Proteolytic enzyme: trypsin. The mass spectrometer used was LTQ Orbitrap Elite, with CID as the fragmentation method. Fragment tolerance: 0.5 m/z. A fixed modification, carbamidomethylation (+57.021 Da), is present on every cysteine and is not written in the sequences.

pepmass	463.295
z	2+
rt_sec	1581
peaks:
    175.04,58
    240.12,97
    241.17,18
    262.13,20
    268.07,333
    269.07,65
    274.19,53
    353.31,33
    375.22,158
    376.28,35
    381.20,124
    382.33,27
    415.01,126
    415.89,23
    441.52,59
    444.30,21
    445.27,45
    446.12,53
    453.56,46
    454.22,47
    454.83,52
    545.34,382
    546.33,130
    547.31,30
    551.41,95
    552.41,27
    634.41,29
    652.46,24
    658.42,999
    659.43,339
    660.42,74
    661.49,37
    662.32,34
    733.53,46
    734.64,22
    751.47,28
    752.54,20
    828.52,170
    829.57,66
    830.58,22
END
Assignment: PK[Acetyl]IK[Acetyl]TVR
Estimated confidence: 0.99
Matched intensity: 84% | Bonds covered: 6 of 6 | Order not fixed by the main ion series: none
Identified fragments: 175.04 -> y1+ | 240.12 -> a2+ | 268.07 -> b2+ | 274.19 -> y2+ | 353.31 -> a3+ | 375.22 -> y3+ | 376.28 -> y3+ M+1 | 381.20 -> b3+ | 382.33 -> b3+ M+1 | 415.01 -> y6++ | 545.34 -> y4+ | 546.33 -> y4+ M+1 | 551.41 -> b4+ | 552.41 -> b4+ M+1 | 634.41 -> b5-H2O+ | 652.46 -> b5+ | 658.42 -> y5+ | 659.43 -> y5+ M+1 | 733.53 -> b6-H2O+ | 734.64 -> b6-H2O+ M+1 | 751.47 -> b6+ | 828.52 -> y6+ | 829.57 -> y6+ M+1